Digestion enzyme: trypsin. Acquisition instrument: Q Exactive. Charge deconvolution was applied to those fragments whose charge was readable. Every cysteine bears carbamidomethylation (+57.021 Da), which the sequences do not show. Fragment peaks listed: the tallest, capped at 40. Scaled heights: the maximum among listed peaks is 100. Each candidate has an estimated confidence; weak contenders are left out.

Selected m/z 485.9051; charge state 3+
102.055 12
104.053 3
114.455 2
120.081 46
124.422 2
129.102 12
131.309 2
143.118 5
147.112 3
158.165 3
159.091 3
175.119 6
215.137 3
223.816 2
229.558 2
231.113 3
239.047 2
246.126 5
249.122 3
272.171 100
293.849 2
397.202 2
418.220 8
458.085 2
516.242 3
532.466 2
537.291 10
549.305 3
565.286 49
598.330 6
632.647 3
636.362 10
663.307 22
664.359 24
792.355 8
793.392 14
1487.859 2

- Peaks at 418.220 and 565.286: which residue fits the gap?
  The gap comes to 147.066. The residue that fits is phenylalanine (F), residue mass 147.068.

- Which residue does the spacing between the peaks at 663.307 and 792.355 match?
  The two peaks differ by 129.048; this matches glutamate (E), residue mass 129.043.

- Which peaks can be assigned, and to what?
  imm(E) at 102.06; imm(F) at 120.08; y1 at 175.12; y2 at 272.17; b7^2+ at 397.20; b4 at 418.22; y4 at 516.24; a5 at 537.29; b5 at 565.29; a6 at 636.36; y5 at 663.31; b6 at 664.36; y6 at 792.36; b7 at 793.39

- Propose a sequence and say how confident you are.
  RGFGFVEFEDPR, probability 0.99

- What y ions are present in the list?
  y1, y2, y4, y5 and y6.

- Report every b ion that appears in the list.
  b4, b5, b6 and b7.